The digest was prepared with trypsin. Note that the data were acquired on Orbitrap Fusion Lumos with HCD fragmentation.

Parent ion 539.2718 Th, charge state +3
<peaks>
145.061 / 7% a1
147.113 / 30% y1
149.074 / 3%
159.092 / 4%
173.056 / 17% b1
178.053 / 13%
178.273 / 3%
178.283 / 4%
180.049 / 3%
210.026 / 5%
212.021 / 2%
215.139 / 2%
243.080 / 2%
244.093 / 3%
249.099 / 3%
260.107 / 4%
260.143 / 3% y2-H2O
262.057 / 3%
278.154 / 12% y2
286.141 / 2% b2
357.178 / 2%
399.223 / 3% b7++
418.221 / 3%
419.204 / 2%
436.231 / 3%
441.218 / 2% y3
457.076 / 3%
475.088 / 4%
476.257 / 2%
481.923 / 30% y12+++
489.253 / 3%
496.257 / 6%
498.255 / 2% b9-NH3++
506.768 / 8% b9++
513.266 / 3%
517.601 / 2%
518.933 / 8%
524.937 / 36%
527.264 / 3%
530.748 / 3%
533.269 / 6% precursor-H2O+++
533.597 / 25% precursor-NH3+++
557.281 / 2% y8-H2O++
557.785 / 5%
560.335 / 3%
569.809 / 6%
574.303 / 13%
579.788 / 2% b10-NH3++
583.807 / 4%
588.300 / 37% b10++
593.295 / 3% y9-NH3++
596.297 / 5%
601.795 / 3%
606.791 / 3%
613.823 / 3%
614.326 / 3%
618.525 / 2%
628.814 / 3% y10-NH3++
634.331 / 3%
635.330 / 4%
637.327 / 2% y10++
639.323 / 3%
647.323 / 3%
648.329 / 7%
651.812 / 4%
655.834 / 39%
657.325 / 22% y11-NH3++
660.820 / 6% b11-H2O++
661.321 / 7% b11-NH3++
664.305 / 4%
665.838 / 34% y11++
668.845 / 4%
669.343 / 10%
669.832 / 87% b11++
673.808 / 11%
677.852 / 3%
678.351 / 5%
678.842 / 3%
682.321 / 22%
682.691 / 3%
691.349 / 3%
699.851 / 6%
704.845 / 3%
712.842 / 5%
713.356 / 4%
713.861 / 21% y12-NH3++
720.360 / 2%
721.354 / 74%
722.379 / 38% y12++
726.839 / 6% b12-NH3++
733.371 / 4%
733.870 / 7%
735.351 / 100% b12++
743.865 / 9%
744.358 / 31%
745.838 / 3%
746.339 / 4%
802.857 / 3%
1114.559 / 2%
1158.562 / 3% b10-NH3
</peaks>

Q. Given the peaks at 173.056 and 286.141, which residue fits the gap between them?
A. Observed difference: 113.085. Matching residue: leucine or isoleucine (L/I). Residue mass: 113.084.

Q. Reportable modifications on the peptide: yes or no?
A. Yes. What should be reported: carbamylation on the N-terminus.

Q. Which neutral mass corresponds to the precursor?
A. 1614.794 Da, found by subtracting 1.00728 from the m/z and multiplying the difference by 3.

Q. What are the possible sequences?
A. [Carbamyl]-ELGAARRSQYYMK
P(correct): 0.90